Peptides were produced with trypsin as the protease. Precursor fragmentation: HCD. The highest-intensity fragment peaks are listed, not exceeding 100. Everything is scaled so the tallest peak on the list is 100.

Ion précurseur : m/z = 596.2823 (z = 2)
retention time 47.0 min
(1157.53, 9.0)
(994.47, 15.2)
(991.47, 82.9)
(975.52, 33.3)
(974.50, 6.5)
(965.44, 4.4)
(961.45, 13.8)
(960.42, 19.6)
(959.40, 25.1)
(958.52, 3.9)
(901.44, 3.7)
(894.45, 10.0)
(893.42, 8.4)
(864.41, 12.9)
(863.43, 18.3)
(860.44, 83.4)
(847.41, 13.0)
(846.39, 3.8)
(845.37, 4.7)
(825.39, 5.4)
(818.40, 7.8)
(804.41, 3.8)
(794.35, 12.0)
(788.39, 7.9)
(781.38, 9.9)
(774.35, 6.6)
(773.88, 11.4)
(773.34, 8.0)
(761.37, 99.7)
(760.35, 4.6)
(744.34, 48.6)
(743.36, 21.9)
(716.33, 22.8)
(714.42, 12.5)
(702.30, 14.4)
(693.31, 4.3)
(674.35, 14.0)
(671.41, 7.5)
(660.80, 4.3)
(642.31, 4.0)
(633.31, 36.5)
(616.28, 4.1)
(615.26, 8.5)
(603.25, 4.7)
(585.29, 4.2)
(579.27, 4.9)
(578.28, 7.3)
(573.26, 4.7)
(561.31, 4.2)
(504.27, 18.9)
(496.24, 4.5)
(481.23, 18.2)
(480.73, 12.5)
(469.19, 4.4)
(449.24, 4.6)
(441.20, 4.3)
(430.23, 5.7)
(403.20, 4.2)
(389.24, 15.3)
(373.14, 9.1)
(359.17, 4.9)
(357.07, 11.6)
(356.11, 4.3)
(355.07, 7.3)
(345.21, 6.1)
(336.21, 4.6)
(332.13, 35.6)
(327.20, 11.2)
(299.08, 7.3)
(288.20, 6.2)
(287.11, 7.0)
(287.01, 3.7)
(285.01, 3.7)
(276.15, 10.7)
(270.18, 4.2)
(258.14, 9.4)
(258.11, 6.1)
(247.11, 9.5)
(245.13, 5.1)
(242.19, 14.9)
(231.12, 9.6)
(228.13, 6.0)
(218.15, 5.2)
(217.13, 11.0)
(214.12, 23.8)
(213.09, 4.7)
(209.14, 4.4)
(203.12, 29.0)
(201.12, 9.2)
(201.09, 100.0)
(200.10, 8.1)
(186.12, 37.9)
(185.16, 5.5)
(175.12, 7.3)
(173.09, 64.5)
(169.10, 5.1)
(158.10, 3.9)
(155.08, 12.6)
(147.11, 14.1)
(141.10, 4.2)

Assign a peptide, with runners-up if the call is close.
AQ[+0.9840]MVQEDLEK (confident, 99%)

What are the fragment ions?
147.11 y1 | 173.09 a2 | 201.09 b2 | 203.12 MV-CO internal | 228.13 VQ internal | 231.12 MV internal | 258.11 QE internal | 258.14 y2-H2O | 276.15 y2 | 332.13 b3 | 359.17 MVQ internal | 373.14 QED internal | 389.24 y3 | 496.24 y8^2 | 504.27 y4 | 616.28 y5-NH3 | 633.31 y5 | 743.36 y6-H2O | 744.34 y6-NH3 | 761.37 y6 | 860.44 y7 | 991.47 y8

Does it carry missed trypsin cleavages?
Missed cleavages: none.

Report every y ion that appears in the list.
y1, y2, y3, y4, y5, y6, y7 and y8.

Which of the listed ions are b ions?
b2 and b3.